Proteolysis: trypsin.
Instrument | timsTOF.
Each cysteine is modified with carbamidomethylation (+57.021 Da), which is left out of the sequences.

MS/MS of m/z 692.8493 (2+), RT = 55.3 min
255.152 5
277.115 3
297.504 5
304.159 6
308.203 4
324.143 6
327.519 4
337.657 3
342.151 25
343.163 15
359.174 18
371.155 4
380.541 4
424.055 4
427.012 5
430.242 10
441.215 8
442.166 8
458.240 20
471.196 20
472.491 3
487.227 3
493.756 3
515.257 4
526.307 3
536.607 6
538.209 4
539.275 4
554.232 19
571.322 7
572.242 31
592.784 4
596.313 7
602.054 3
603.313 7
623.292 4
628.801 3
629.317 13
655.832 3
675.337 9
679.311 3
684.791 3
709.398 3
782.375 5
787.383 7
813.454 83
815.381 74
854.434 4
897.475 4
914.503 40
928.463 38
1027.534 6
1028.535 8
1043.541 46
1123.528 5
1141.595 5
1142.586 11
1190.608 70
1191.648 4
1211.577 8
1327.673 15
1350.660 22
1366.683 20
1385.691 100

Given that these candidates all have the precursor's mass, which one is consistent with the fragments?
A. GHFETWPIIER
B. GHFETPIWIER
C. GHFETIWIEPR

Best fit: B
b and y ions with a match: 9 for A, 11 for B and 9 for C.

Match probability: 99%
Annotation:
- 813.454: y6
- 1190.608: y9
- 1043.541: y8
- 914.503: y7
- 572.242: b5
- 342.151: b3
- 471.196: b4
- 554.232: b5-H2O
- 1327.673: y10
- 603.313: y4
- 324.143: b3-H2O
- 304.159: y2
- 782.375: b7
- 897.475: y7-NH3
- 277.115: int. FE
- 655.832: y10-NH3^2+
Probably mixed in: IMNVIGEPIDER (2+, m/z 693.35): b3 359.174, b4 458.240, b5 571.322, y5 629.317, y7 815.381, b8 854.434, y8 928.463, y9 1027.534